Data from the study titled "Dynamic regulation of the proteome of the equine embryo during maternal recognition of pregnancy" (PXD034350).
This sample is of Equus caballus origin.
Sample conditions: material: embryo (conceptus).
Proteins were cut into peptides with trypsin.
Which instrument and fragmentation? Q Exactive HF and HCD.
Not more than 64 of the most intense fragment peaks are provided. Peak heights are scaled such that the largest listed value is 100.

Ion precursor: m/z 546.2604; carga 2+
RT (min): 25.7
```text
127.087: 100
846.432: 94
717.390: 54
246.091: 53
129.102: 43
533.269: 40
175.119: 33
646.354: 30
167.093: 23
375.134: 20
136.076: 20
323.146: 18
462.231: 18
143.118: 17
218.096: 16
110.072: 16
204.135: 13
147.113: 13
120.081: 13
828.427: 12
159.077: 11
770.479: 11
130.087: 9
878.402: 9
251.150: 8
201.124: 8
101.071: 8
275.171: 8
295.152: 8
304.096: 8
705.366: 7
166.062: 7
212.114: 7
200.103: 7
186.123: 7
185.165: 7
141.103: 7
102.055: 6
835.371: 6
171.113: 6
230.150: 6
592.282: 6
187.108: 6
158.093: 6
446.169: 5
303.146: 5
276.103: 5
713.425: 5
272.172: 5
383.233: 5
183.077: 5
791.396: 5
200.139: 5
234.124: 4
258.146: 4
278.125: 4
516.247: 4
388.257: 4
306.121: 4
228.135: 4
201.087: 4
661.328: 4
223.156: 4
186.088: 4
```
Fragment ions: imm E 102.055, y1-NH3 158.093, int. AS 159.077, y1 175.119, int. EA-H2O 183.077, int. EA 201.087, a2 218.096, b2 246.091, b3 375.134, b4 446.169, y4 462.231, y5-NH3 516.247, y5 533.269, y6 646.354, y7 717.390, y8-H2O 828.427, y8 846.432
Suggested sequence: [+43.0058]-AMEALASAER [80%]; else none of these [20%]